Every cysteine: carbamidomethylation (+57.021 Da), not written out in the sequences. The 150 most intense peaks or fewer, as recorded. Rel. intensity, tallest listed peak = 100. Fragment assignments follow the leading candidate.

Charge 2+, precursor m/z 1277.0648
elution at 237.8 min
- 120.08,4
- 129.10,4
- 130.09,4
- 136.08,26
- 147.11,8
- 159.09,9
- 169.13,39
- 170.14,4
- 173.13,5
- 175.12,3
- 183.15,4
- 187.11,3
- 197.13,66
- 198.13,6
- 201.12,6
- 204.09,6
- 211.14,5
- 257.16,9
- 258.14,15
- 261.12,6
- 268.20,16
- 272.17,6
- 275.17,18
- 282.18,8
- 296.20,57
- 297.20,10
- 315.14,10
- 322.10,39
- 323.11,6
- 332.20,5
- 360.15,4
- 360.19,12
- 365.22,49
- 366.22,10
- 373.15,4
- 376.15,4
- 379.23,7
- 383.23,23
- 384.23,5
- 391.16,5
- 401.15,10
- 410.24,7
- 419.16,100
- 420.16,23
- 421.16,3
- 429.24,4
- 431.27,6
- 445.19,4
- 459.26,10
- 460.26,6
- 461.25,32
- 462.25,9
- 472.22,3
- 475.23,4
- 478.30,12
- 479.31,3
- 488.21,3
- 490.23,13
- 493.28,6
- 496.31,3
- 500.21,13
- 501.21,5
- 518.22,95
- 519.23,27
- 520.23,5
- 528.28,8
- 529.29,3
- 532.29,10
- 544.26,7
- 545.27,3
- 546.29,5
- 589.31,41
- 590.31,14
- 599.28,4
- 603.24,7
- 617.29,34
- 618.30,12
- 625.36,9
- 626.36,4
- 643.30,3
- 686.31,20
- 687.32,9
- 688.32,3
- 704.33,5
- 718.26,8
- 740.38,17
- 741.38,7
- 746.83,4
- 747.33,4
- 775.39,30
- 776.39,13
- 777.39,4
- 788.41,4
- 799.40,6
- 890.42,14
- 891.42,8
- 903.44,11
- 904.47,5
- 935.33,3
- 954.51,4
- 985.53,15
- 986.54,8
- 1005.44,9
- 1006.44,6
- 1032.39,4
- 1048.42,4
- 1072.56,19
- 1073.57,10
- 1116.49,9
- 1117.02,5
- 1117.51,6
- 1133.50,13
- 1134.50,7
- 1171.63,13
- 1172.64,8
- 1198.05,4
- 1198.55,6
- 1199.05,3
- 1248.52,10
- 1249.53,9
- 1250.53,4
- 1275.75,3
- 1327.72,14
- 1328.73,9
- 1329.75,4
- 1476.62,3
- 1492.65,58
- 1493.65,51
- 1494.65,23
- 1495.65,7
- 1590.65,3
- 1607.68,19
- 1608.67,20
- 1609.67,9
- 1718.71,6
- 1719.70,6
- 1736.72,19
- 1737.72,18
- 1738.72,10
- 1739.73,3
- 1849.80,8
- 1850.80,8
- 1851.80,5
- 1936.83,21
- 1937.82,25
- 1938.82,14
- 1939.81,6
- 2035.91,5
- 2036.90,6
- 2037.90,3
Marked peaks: 120.08 = Imm-F, 129.10 = y1-H2O, 130.09 = y1-NH3, 136.08 = Imm-Y, 147.11 = y1, 159.09 = Imm-W, 169.13 = int. PV-CO, 170.14 = int. PV-CO iso1, 173.13 = int. SI-CO, 187.11 = int. VS, 197.13 = int. PV, 198.13 = int. PV iso1, 201.12 = int. SI, 257.16 = y2-H2O, 258.14 = y2-NH3, 261.12 = int. YP, 275.17 = y2, 296.20 = int. PVV, 297.20 = int. PVV iso1, 315.14 = int. WQ, 322.10 = b2, 323.11 = b2 iso1, 360.15 = int. DPF, 360.19 = int. YPV, 383.23 = int. PVVS, 384.23 = int. PVVS iso1, 391.16 = a3, 401.15 = b3-H2O, 419.16 = b3, 420.16 = b3 iso1, 421.16 = b3 iso2, 429.24 = int. VSIE, 445.19 = int. SIED, 459.26 = int. YPVV, 461.25 = y3, 462.25 = y3 iso1, 490.23 = a4, 496.31 = int. PVVSI, 500.21 = b4-H2O, 518.22 = b4, 519.23 = b4 iso1, 520.23 = b4 iso2, 532.29 = y4, 589.31 = y5, 590.31 = y5 iso1, 599.28 = b5-H2O, 603.24 = int. PFDQD, 617.29 = b5, 618.30 = b5 iso1, 625.36 = int. PVVSIE, 626.36 = int. PVVSIE iso1, 686.31 = b6-H2O, 687.32 = b6-H2O iso1, 688.32 = b6-H2O iso2, 704.33 = b6, 718.26 = int. PFDQDD, 746.83 = y12++, 747.33 = y12++ iso1, 775.39 = y6, 776.39 = y6 iso1, 777.39 = y6 iso2, 799.40 = b7-H2O, 890.42 = y7, 891.42 = y7 iso1, 1005.44 = y8, 1006.44 = y8 iso1, 1133.50 = y9, 1134.50 = y9 iso1, 1198.05 = y20++, 1198.55 = y20++ iso1, 1199.05 = y20++ iso2, 1248.52 = y10, 1249.53 = y10 iso1, 1250.53 = y10 iso2, 1492.65 = y12, 1493.65 = y12 iso1, 1494.65 = y12 iso2, 1495.65 = y12 iso3, 1590.65 = y13-NH3, 1607.68 = y13, 1608.67 = y13 iso1, 1609.67 = y13 iso2, 1718.71 = y14-H2O, 1719.70 = y14-H2O iso1, 1736.72 = y14, 1737.72 = y14 iso1, 1738.72 = y14 iso2, 1739.73 = y14 iso3, 1849.80 = y15, 1850.80 = y15 iso1, 1851.80 = y15 iso2, 1936.83 = y16, 1937.82 = y16 iso1, 1938.82 = y16 iso2, 1939.81 = y16 iso3, 2035.91 = y17, 2036.90 = y17 iso1, 2037.90 = y17 iso2
Potential peptides:
* [Carbamyl]-DYPVVSIEDPFDQDDWGAWQK [80%]
* another sequence or form [20%]
Observed mass: 2552.115 Da

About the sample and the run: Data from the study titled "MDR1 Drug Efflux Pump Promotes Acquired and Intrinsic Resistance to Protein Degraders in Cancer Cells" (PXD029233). Source species: Homo sapiens. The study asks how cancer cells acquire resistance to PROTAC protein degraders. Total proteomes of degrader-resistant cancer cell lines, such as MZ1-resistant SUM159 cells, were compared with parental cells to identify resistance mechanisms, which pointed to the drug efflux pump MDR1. Conditions of this sample: strain: SUM159; material: cancer cells; resistance: MZ1-resistant; extract: total proteome. The digestion used trypsin. Dissociation method: HCD.